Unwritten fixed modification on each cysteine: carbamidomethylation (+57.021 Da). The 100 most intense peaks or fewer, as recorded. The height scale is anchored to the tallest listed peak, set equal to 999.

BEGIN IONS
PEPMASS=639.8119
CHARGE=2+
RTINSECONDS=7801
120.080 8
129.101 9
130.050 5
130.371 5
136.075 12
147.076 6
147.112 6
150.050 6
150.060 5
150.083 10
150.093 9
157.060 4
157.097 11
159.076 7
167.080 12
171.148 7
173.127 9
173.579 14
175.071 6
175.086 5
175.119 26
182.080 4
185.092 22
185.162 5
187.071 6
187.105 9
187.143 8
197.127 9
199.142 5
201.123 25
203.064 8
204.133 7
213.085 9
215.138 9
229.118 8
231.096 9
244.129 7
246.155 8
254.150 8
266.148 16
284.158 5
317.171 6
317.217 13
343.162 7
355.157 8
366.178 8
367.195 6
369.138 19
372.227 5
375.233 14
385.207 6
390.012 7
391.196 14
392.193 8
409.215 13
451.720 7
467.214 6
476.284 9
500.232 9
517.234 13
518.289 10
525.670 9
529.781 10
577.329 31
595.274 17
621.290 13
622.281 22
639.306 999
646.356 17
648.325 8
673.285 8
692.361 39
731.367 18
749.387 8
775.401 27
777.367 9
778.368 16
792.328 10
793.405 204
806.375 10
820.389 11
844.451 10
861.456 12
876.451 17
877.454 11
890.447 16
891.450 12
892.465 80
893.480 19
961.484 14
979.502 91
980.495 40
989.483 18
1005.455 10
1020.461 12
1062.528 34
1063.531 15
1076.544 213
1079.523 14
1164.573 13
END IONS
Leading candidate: SDPSVTDTSTLR (0.99)
Formula: C51H87N15O23 | Error: -0.5 ppm | Bond coverage: 8 of 11 | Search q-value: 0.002 | Observed mass: 1277.609 Da | Peptide ends: one end was not made by the enzyme | Residues the ladder does not order: S1-D2, S9-L11
Identified fragments:
175.119 → y1 +R
476.284 → y4 +STL
577.329 → y5 +T
692.361 → y6 +D
793.405 → y7 +T
892.465 → y8 +V
979.502 → y9 +S
1076.544 → y10 +P
203.064 → b2 +SD
372.227 → y3-17
775.401 → y7-18
961.484 → y9-18
529.781 → y10-18(2+)
369.138 → b4-18
175.071 → a2
157.097 → int PS-28
167.080 → int PS-18
173.127 → int VT-28
185.092 → int PS
187.105 → int SV
187.143 → int TL-28
197.127 → int TL-18
201.123 → int VT
213.085 → int DP
215.138 → int TL
266.148 → int PSV-18
284.158 → int PSV
385.207 → int PSVT
500.232 → int PSVTD

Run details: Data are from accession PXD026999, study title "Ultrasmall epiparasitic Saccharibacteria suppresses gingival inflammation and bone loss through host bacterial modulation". The sample originates from Schaalia odontolytica. Sample conditions: material: cell wall; medium: brain heart infusion (BHI) broth; time: 24 h growth; extract: mutanolysin-released cell wall proteins. Proteins were digested with trypsin. The data come from Orbitrap Fusion.